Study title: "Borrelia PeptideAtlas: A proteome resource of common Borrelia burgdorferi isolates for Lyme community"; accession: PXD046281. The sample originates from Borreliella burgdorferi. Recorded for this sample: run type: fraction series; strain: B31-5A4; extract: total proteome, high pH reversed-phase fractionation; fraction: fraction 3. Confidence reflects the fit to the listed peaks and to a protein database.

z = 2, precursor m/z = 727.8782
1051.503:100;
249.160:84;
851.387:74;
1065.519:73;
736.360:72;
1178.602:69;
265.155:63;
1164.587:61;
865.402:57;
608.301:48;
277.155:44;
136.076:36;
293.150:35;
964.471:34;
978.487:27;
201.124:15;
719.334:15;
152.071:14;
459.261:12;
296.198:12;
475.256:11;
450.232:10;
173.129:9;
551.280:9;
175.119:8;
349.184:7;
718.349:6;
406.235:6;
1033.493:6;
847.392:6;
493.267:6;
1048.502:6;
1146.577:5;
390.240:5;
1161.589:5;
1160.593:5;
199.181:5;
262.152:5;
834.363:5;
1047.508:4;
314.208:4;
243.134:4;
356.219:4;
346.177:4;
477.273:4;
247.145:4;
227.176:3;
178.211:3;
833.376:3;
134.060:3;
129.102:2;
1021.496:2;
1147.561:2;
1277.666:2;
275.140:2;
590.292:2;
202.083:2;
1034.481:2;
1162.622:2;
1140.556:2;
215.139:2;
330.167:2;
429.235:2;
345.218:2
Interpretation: unknown